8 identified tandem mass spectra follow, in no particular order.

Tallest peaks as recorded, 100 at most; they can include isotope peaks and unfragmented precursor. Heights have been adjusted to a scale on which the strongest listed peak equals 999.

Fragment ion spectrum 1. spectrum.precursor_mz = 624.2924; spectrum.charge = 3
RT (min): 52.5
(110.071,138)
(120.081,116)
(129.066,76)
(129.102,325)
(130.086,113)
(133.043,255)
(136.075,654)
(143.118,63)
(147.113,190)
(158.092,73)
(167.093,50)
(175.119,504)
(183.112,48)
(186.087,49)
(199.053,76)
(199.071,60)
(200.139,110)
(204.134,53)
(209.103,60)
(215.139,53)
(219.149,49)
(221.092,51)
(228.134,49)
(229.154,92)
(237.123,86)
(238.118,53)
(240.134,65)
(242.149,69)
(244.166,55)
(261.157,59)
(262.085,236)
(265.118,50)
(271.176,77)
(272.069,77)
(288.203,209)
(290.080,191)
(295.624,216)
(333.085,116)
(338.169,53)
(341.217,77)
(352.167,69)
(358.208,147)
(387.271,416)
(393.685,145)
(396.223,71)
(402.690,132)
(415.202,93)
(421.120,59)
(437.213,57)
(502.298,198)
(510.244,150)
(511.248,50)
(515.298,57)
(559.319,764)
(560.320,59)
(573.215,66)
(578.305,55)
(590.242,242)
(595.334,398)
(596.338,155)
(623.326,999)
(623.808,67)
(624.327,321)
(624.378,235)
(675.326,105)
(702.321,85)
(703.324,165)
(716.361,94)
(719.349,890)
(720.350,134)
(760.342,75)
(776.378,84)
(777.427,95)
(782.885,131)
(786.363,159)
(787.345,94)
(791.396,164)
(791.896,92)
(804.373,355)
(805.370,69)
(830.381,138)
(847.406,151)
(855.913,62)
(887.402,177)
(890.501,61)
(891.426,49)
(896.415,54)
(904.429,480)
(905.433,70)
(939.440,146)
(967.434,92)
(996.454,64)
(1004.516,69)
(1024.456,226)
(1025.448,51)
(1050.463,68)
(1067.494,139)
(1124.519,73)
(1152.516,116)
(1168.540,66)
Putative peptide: (+43.01)-TGEMKITYGQC(+57.02)GDVLR
Reliability: 90%
Molecular formula: C77H127N23O27S2
Theoretical neutral mass: 1869.8713 Da
Mass error: -8.5 ppm
Backbone bonds with an ion: 10 of 15
Neutral mass: 1869.855 Da
Peak labels: 175.119 [y1]; 288.203 [y2]; 387.271 [y3]; 502.298 [y4]; 559.319 [y5]; 719.349 [y6]; 847.406 [y7]; 904.429 [y8]; 1067.494 [y9]; 1168.540 [y10]; 158.092 [y1-NH3]; 271.176 [y2-NH3]; 702.321 [y6-NH3]; 830.381 [y7-NH3]; 415.202 [y7-H2O++]; 887.402 [y8-NH3]; 1050.463 [y9-NH3]; 333.085 [internal C(+57.02)GD]; 133.043 [immonium C(cam)]; 136.075 [immonium Y]; 560.320 [y5 M+1]; 720.350 [y6 M+1]; 905.433 [y8 M+1]

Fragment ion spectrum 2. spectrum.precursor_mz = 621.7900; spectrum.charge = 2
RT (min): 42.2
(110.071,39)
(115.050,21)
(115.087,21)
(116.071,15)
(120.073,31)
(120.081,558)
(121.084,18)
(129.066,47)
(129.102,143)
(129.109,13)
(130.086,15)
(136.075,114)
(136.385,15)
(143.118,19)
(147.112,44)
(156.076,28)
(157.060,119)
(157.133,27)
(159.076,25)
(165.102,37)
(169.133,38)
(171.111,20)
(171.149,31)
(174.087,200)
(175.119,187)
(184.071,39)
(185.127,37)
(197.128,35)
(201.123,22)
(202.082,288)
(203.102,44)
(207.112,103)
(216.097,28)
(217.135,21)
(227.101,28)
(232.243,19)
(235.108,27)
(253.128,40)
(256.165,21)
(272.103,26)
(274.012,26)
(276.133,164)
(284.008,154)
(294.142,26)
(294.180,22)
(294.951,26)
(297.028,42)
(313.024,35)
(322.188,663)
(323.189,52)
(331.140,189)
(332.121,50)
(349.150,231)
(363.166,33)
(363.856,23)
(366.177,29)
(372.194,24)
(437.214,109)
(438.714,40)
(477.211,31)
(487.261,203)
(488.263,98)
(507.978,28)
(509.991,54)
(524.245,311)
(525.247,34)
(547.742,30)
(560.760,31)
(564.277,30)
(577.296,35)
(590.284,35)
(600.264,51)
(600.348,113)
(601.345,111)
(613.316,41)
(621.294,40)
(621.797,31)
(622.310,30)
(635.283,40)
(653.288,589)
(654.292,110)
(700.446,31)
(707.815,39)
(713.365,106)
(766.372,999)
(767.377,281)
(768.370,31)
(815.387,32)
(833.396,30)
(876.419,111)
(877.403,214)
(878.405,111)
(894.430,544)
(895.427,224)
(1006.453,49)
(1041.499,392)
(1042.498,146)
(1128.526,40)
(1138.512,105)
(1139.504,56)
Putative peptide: NSFQLESDFR
Reliability: 99%
Molecular formula: C54H79N15O19
Theoretical neutral mass: 1241.5677 Da
Mass error: -1.8 ppm
Backbone bonds with an ion: 9 of 9
Neutral mass: 1241.565 Da
Peak labels: 175.119 [y1]; 322.188 [y2]; 437.214 [y3]; 524.245 [y4]; 653.288 [y5]; 766.372 [y6]; 894.430 [y7]; 1041.499 [y8]; 1128.526 [y9]; 202.082 [b2]; 349.150 [b3]; 477.211 [b4]; 635.283 [y5-H2O]; 876.419 [y7-H2O]; 877.403 [y7-NH3]; 438.714 [y7-H2O++]; 184.071 [b2-H2O]; 331.140 [b3-H2O]; 332.121 [b3-NH3]; 174.087 [a2]; 207.112 [internal SF-CO]; 235.108 [internal SF]; 276.133 [internal FQ]; 363.166 [internal SFQ]; 120.081 [immonium F]; 121.084 [immonium F M+1]; 323.189 [y2 M+1]; 525.247 [y4 M+1]; 654.292 [y5 M+1]; 767.377 [y6 M+1]; 878.405 [y7-NH3 M+1]; 895.427 [y7 M+1]; 1042.498 [y8 M+1]

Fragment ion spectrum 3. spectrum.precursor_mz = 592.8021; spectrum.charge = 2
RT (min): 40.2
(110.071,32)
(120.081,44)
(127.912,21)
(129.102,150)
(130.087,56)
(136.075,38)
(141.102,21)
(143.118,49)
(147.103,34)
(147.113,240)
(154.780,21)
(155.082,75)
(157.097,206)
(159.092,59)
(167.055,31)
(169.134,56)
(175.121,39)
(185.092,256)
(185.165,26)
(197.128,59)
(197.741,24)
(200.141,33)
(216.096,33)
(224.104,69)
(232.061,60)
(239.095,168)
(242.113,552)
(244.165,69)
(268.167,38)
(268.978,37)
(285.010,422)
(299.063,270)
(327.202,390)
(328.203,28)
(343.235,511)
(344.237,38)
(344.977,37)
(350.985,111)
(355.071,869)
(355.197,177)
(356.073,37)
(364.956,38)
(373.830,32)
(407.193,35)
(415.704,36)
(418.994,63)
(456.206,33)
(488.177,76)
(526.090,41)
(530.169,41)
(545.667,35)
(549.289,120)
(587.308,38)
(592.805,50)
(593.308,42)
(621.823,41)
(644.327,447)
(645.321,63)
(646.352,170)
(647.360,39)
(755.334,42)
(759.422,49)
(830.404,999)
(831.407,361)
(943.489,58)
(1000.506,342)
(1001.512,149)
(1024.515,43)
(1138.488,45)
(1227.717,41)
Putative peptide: SPGIWGEDPVK
Reliability: 99%
Molecular formula: C54H81N13O17
Theoretical neutral mass: 1183.5873 Da
Mass error: +1.9 ppm
Backbone bonds with an ion: 8 of 10
Neutral mass: 1183.590 Da
Peak labels: 147.113 [y1]; 343.235 [y3]; 587.308 [y5]; 644.327 [y6]; 830.404 [y7]; 415.704 [y7++]; 943.489 [y8]; 1000.506 [y9]; 549.289 [y10++]; 185.092 [b2]; 242.113 [b3]; 355.197 [b4]; 129.102 [y1-H2O]; 130.087 [y1-NH3]; 407.193 [y7-NH3++]; 224.104 [b3-H2O]; 157.097 [a2]; 327.202 [a4]; 592.805 [parent++]; 155.082 [internal PG]; 169.134 [internal PV-CO]; 197.128 [internal PV]; 268.167 [internal PGI]; 488.177 [internal WGED]; 159.092 [immonium W]; 328.203 [a4 M+1]; 344.237 [y3 M+1]; 593.308 [parent++ M+1]; 831.407 [y7 M+1]; 1001.512 [y9 M+1]

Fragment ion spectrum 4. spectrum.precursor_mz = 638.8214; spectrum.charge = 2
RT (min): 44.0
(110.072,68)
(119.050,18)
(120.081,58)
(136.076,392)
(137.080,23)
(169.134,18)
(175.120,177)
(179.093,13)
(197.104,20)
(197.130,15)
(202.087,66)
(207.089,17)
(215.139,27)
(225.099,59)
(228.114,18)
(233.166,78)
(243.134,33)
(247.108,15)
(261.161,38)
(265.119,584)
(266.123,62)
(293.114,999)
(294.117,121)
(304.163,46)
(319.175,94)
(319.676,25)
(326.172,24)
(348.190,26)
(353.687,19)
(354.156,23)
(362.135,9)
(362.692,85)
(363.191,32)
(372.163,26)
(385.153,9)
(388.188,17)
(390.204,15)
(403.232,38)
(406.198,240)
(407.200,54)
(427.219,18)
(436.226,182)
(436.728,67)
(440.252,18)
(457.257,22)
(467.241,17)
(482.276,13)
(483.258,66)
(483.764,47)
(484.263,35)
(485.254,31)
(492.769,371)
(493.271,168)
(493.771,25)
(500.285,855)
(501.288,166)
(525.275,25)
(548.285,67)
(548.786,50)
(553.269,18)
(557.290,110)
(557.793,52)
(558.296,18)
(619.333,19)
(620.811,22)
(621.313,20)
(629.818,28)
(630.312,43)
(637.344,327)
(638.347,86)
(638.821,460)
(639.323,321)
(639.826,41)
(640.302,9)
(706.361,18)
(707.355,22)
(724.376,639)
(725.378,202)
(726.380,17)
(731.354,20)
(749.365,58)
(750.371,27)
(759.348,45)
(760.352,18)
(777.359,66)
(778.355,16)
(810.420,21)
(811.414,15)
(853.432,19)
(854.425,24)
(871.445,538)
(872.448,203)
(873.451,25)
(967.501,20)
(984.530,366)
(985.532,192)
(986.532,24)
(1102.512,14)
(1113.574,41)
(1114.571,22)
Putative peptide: YELFSHPVER
Reliability: 99%
Molecular formula: C59H85N15O17
Theoretical neutral mass: 1275.6248 Da
Mass error: +2.7 ppm
Backbone bonds with an ion: 9 of 9
Neutral mass: 1275.628 Da
Peak labels: 175.120 [y1]; 304.163 [y2]; 403.232 [y3]; 500.285 [y4]; 319.175 [y5++]; 724.376 [y6]; 362.692 [y6++]; 871.445 [y7]; 436.226 [y7++]; 984.530 [y8]; 492.769 [y8++]; 1113.574 [y9]; 557.290 [y9++]; 293.114 [b2]; 406.198 [b3]; 553.269 [b4]; 777.359 [b6]; 482.276 [y4-H2O]; 483.258 [y4-NH3]; 619.333 [y5-H2O]; 706.361 [y6-H2O]; 707.355 [y6-NH3]; 353.687 [y6-H2O++]; 853.432 [y7-H2O]; 854.425 [y7-NH3]; 427.219 [y7-H2O++]; 967.501 [y8-NH3]; 548.285 [y9-H2O++]; 388.188 [b3-H2O]; 759.348 [b6-H2O]; 265.119 [a2]; 525.275 [a4]; 749.365 [a6]; 629.818 [parent-H2O++]; 630.312 [parent-NH3++]; 638.821 [parent++]; 169.134 [internal PV-CO]; 197.104 [internal SH-CO]; 197.130 [internal PV]; 207.089 [internal SH-H2O]; 215.139 [internal EL-CO]; 225.099 [internal SH]; 233.166 [internal LF-CO]; 243.134 [internal EL]; 261.161 [internal LF]; 326.172 [internal PVE]; 390.204 [internal ELF]; 485.254 [internal LFSH]; 110.072 [immonium H]; 120.081 [immonium F]; 136.076 [immonium Y]; 137.080 [immonium Y M+1]; 266.123 [a2 M+1]; 294.117 [b2 M+1]; 319.676 [y5++ M+1]; 363.191 [y6++ M+1]; 407.200 [b3 M+1]; 436.728 [y7++ M+1]; 484.263 [y4-NH3 M+1]; 493.271 [y8++ M+1]; 493.771 [y8++ M+2]; 501.288 [y4 M+1]; 548.786 [y9-H2O++ M+1]; 557.793 [y9++ M+1]; 558.296 [y9++ M+2]; 639.323 [parent++ M+1]; 639.826 [parent++ M+2]; 725.378 [y6 M+1]; 726.380 [y6 M+2]; 750.371 [a6 M+1]; 760.352 [b6-H2O M+1]; 872.448 [y7 M+1]; 873.451 [y7 M+2]; 985.532 [y8 M+1]; 986.532 [y8 M+2]; 1114.571 [y9 M+1]

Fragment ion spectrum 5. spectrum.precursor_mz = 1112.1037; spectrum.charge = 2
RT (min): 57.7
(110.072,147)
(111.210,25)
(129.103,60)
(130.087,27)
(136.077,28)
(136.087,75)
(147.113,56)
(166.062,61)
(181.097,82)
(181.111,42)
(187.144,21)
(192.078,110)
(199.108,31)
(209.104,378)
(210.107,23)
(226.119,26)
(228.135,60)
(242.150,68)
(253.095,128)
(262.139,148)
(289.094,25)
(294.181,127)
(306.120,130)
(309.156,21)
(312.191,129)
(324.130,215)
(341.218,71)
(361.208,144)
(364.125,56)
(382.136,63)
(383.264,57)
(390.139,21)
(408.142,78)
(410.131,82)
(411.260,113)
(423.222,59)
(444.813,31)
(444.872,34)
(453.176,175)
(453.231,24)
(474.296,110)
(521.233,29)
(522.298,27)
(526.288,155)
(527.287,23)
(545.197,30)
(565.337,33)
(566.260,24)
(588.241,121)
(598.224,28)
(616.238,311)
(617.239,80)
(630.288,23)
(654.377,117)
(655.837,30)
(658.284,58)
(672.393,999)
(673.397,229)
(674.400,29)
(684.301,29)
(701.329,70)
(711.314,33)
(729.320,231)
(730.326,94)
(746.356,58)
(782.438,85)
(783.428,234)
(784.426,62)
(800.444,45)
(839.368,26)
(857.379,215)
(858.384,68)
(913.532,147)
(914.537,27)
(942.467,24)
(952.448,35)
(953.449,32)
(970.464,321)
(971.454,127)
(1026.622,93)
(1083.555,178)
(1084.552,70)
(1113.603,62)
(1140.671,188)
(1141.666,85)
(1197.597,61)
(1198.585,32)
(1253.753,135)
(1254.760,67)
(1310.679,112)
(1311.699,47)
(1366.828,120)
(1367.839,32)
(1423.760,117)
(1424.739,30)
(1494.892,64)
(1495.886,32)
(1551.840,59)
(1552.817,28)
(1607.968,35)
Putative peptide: AHDEYLQLLNLLQPTLVDK
Reliability: 99%
Molecular formula: C101H163N25O31
Theoretical neutral mass: 2222.1947 Da
Mass error: -0.8 ppm
Backbone bonds with an ion: 16 of 18
Neutral mass: 2222.193 Da
Peak labels: 147.113 [y1]; 262.139 [y2]; 361.208 [y3]; 474.296 [y4]; 672.393 [y6]; 800.444 [y7]; 913.532 [y8]; 1026.622 [y9]; 1140.671 [y10]; 1253.753 [y11]; 1366.828 [y12]; 1494.892 [y13]; 1607.968 [y14]; 209.104 [b2]; 324.130 [b3]; 453.176 [b4]; 616.238 [b5]; 729.320 [b6]; 857.379 [b7]; 970.464 [b8]; 1083.555 [b9]; 1197.597 [b10]; 1310.679 [b11]; 655.837 [b11++]; 1423.760 [b12]; 1551.840 [b13]; 129.103 [y1-H2O]; 130.087 [y1-NH3]; 654.377 [y6-H2O]; 782.438 [y7-H2O]; 783.428 [y7-NH3]; 306.120 [b3-H2O]; 598.224 [b5-H2O]; 711.314 [b6-H2O]; 839.368 [b7-H2O]; 952.448 [b8-H2O]; 181.111 [a2]; 588.241 [a5]; 701.329 [a6]; 942.467 [a8]; 181.097 [internal PT-H2O]; 199.108 [internal PT]; 226.119 [internal QP]; 228.135 [internal LN]; 242.150 [internal LQ]; 253.095 [internal HD]; 294.181 [internal PTL-H2O]; 312.191 [internal PTL]; 341.218 [internal LLN]; 364.125 [internal HDE-H2O]; 382.136 [internal HDE]; 408.142 [internal DEY]; 411.260 [internal PTLV]; 526.288 [internal PTLVD]; 545.197 [internal HDEY]; 110.072 [immonium H]; 136.077 [immonium Y]; 210.107 [b2 M+1]; 527.287 [internal PTLVD M+1]; 617.239 [b5 M+1]; 673.397 [y6 M+1]; 674.400 [y6 M+2]; 730.326 [b6 M+1]; 784.426 [y7-NH3 M+1]; 858.384 [b7 M+1]; 914.537 [y8 M+1]; 953.449 [b8-H2O M+1]; 1084.552 [b9 M+1]; 1141.666 [y10 M+1]; 1254.760 [y11 M+1]; 1367.839 [y12 M+1]; 1495.886 [y13 M+1]

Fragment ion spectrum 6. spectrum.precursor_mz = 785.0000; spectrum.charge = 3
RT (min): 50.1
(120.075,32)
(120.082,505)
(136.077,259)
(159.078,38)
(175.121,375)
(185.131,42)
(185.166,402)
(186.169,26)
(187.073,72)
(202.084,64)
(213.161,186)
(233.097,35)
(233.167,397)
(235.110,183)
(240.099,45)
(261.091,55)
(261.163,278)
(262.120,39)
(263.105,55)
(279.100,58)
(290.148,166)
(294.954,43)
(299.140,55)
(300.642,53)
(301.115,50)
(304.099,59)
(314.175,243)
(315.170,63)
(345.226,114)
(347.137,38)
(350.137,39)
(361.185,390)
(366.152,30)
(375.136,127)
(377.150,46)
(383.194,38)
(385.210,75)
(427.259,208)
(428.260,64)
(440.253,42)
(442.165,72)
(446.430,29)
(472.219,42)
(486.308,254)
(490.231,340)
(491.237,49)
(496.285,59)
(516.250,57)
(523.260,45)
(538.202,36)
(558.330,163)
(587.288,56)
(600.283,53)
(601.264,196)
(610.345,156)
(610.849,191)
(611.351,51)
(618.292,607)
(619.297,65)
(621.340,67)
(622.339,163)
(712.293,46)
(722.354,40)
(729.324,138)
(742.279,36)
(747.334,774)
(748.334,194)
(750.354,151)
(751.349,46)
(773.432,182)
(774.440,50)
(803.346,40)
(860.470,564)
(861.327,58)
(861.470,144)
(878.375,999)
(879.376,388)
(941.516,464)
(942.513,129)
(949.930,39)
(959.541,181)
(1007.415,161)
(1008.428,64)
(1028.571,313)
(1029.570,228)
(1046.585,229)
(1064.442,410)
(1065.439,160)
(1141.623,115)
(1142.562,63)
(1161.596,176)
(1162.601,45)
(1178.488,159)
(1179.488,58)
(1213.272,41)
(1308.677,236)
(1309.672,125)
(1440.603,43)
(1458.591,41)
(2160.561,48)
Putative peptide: LVGDMAYYDFNGEMEQEADR
Reliability: 99%
Molecular formula: C100H145N25O37S2
Theoretical neutral mass: 2351.9675 Da
Mass error: +4.5 ppm
Backbone bonds with an ion: 15 of 19
Neutral mass: 2351.978 Da
Peak labels: 175.121 [y1]; 290.148 [y2]; 361.185 [y3]; 490.231 [y4]; 618.292 [y5]; 747.334 [y6]; 878.375 [y7]; 1007.415 [y8]; 1064.442 [y9]; 1178.488 [y10]; 213.161 [b2]; 385.210 [b4]; 516.250 [b5]; 587.288 [b6]; 750.354 [b7]; 472.219 [y4-H2O]; 600.283 [y5-H2O]; 601.264 [y5-NH3]; 300.642 [y5-H2O++]; 729.324 [y6-H2O]; 1458.591 [b13-NH3]; 185.166 [a2]; 159.078 [internal GE-CO]; 187.073 [internal GE]; 233.097 [internal EM-CO]; 235.110 [internal AY]; 261.091 [internal EM]; 262.120 [internal FN]; 263.105 [internal DF]; 279.100 [internal YD]; 301.115 [internal NGE]; 304.099 [internal GDM]; 366.152 [internal MAY]; 375.136 [internal GDMA]; 377.150 [internal DFN]; 442.165 [internal YYD]; 120.082 [immonium F]; 136.077 [immonium Y]; 186.169 [a2 M+1]; 491.237 [y4 M+1]; 619.297 [y5 M+1]; 748.334 [y6 M+1]; 879.376 [y7 M+1]; 1065.439 [y9 M+1]; 1179.488 [y10 M+1]

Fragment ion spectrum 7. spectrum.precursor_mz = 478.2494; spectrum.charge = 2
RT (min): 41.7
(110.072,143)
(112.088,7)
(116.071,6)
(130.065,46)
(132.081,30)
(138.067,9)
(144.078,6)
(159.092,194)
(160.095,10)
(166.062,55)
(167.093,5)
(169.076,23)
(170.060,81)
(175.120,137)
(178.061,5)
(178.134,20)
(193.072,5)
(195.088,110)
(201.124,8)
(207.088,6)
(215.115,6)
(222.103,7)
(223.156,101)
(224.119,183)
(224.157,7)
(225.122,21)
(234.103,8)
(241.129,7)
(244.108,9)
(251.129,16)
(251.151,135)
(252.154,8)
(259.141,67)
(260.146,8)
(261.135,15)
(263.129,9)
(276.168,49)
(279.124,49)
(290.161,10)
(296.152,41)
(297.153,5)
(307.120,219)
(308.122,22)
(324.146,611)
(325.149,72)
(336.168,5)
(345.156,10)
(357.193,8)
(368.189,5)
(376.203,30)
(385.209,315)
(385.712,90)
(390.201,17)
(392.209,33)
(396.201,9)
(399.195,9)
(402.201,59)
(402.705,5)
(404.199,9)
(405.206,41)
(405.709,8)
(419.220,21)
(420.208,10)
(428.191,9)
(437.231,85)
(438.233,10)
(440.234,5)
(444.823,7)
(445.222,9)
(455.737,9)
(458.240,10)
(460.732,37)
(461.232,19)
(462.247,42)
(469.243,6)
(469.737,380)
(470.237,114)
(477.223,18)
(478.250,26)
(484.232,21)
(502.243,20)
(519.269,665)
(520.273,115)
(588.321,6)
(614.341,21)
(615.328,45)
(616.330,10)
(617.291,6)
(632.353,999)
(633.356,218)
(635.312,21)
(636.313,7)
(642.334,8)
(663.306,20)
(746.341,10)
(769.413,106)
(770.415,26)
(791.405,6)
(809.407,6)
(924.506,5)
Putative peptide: WHLGWTR
Reliability: 99%
Molecular formula: C46H62N14O9
Theoretical neutral mass: 954.4824 Da
Mass error: +1.9 ppm
Backbone bonds with an ion: 6 of 6
Neutral mass: 954.484 Da
Peak labels: 175.120 [y1]; 276.168 [y2]; 462.247 [y3]; 519.269 [y4]; 632.353 [y5]; 769.413 [y6]; 385.209 [y6++]; 324.146 [b2]; 437.231 [b3]; 259.141 [y2-NH3]; 445.222 [y3-NH3]; 502.243 [y4-NH3]; 614.341 [y5-H2O]; 615.328 [y5-NH3]; 376.203 [y6-H2O++]; 419.220 [b3-H2O]; 296.152 [a2]; 469.243 [parent-H2O++]; 469.737 [parent-NH3++]; 478.250 [parent++]; 223.156 [internal HL-CO]; 244.108 [internal GW]; 251.151 [internal HL]; 345.156 [internal GWT]; 357.193 [internal LGW]; 458.240 [internal LGWT]; 110.072 [immonium H]; 112.088 [immonium R-NH3]; 159.092 [immonium W]; 160.095 [immonium W M+1]; 224.157 [internal HL-CO M+1]; 252.154 [internal HL M+1]; 260.146 [y2-NH3 M+1]; 297.153 [a2 M+1]; 325.149 [b2 M+1]; 385.712 [y6++ M+1]; 438.233 [b3 M+1]; 470.237 [parent-NH3++ M+1]; 520.273 [y4 M+1]; 616.330 [y5-NH3 M+1]; 633.356 [y5 M+1]; 770.415 [y6 M+1]

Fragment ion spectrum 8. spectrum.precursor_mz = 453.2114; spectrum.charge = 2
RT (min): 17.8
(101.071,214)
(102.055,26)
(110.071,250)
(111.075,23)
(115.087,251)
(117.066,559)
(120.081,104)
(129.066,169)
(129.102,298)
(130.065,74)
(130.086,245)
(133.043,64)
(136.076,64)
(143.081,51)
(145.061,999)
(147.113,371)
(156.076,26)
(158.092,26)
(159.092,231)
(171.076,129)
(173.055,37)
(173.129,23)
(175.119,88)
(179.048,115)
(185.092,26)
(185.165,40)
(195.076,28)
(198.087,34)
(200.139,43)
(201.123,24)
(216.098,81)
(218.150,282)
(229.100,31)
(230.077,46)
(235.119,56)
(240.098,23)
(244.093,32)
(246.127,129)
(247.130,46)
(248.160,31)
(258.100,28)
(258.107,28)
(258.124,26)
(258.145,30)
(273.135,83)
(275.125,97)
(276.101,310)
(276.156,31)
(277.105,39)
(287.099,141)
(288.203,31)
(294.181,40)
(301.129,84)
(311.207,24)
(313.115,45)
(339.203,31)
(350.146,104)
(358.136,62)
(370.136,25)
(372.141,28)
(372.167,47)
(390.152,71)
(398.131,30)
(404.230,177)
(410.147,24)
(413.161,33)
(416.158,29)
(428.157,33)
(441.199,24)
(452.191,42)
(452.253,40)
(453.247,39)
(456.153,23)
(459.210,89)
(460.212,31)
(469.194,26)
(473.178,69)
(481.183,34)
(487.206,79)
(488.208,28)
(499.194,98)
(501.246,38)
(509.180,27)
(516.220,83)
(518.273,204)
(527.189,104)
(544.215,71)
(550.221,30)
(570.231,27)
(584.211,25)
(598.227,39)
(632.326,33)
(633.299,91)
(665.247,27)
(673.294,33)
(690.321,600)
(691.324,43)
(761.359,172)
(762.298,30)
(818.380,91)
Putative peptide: SGAGN(+0.98)NWAK
Reliability: 98%
Molecular formula: C38H56N12O14
Theoretical neutral mass: 904.4039 Da
Mass error: +4.8 ppm
Backbone bonds with an ion: 8 of 8
Neutral mass: 904.408 Da
Peak labels: 147.113 [y1]; 218.150 [y2]; 404.230 [y3]; 518.273 [y4]; 633.299 [y5]; 690.321 [y6]; 761.359 [y7]; 818.380 [y8]; 145.061 [b2]; 216.098 [b3]; 129.102 [y1-H2O]; 130.086 [y1-NH3]; 200.139 [y2-H2O]; 201.123 [y2-NH3]; 501.246 [y4-NH3]; 673.294 [y6-NH3]; 198.087 [b3-H2O]; 370.136 [b5-H2O]; 117.066 [a2]; 101.071 [internal GA-CO]; 129.066 [internal GA]; 173.055 [internal GN(+0.98)]; 230.077 [internal N(+0.98)N]; 244.093 [internal AGN(+0.98)]; 258.124 [internal WA]; 273.135 [internal NW-CO]; 287.099 [internal GN(+0.98)N]; 301.129 [internal NW]; 358.136 [internal AGN(+0.98)N]; 372.167 [internal NWA]; 416.158 [internal N(+0.98)NW]; 473.178 [internal GN(+0.98)NW]; 159.092 [immonium W]; 691.324 [y6 M+1]

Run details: Species of origin: Homo sapiens. Dissociation method: HCD.